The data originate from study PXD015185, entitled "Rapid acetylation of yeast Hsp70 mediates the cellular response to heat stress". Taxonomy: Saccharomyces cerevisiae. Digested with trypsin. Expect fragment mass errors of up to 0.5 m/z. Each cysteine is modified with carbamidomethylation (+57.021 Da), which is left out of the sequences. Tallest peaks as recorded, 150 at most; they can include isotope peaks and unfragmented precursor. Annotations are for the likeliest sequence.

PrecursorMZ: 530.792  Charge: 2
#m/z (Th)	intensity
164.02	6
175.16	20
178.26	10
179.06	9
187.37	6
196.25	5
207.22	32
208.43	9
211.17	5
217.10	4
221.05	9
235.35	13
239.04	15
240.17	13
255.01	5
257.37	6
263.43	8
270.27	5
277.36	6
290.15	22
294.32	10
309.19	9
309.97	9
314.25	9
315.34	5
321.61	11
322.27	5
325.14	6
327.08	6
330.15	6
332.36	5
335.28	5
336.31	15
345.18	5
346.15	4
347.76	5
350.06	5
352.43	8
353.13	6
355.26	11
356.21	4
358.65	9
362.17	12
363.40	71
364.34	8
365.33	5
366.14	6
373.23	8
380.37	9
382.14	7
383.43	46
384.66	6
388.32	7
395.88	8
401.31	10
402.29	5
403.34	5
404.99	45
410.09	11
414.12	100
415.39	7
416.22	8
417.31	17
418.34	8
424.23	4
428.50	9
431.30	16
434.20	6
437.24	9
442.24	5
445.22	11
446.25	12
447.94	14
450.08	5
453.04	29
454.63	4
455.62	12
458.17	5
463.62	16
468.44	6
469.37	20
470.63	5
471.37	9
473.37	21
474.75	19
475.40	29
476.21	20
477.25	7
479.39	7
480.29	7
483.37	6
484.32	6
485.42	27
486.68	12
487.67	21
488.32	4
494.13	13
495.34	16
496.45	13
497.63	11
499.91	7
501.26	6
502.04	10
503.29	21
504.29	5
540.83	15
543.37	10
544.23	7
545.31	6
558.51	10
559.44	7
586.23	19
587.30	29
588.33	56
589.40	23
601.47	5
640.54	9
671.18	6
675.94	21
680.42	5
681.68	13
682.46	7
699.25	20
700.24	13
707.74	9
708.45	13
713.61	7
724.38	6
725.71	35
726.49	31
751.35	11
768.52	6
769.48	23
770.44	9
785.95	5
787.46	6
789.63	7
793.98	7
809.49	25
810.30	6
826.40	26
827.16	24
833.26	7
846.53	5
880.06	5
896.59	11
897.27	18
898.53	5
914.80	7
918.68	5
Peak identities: a2 at 207.22, b2-H2O at 217.10, b3 at 336.31, y3 at 362.17, y6(2+) at 363.40, y7-H2O(2+) at 404.99, y7(2+) at 414.12, b4 at 473.37, y4 at 475.40, b5 at 586.23, y5 at 588.33, y5 isotope at 589.40, y6 at 725.71, b7-H2O at 768.52, y7 at 826.40, b8-H2O at 896.59
Candidate peptides: {"SFTHILSQK": "99%"}
Explained intensity: 27% | Cleavages seen: 5 of 8 | From protein: NAD(+) kinase (UTR1, P21373) | Protein positions: 451-459 | Taxon: Saccharomyces cerevisiae | Observed mass: 1059.569 Da